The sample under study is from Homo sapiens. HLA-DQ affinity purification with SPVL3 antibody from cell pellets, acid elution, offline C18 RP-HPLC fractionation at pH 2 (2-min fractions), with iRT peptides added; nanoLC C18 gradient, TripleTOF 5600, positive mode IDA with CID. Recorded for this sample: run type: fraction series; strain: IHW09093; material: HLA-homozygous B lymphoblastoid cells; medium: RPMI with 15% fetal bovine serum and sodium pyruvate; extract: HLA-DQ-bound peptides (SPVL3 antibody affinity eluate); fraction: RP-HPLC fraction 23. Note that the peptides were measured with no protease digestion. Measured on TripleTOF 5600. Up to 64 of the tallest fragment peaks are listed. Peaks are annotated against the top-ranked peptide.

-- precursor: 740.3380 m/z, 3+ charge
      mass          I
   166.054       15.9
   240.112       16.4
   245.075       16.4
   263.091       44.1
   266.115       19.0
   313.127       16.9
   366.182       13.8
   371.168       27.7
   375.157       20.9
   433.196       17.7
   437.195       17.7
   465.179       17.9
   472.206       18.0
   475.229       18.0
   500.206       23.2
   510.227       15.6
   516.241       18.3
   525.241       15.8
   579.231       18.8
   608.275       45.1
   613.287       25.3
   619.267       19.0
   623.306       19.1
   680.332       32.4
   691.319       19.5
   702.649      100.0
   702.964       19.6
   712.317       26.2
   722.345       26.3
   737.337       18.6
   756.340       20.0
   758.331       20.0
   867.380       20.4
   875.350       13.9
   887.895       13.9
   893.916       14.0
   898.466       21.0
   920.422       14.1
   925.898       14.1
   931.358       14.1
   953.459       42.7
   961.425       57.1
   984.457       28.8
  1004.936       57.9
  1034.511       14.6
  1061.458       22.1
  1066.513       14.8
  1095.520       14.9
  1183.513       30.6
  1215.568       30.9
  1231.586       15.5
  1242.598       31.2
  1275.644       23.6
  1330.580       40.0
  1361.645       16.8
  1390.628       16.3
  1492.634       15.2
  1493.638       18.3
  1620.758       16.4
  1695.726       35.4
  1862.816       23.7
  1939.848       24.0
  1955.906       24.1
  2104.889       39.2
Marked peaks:
y2 +DE: 263.091
y4 +GL: 433.196
y5 +W: 619.267
y6 +H: 756.340
y8 +VE: 984.457
y10 +CK: 1215.568
y10(2+): 608.275
y11 +D: 1330.580
y12 +Y: 1493.638
y15(2+) +DEI: 925.898
y16(2+) +A: 961.425
y17(2+) +S: 1004.936
y18(3+) +P: 702.649
b6: 613.287
b15(2+): 893.916
y2-H2O: 245.075
y7-H2O: 867.380
y9-NH3: 1095.520
internal-VEH: 366.182
internal-PSADE: 500.206
Likeliest peptide: LPSADEIYDCKVEHWGLDE (almost certain, 99%)
Modifications: none
Molecular formula: C98H143N23O34S
Monoisotopic mass: 2217.9888 Da
Precursor error: +1.5 ppm
Explained intensity: 40%
Bond coverage: 13 of 18
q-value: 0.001
Species: Homo sapiens
Neutral mass: 2217.992 Da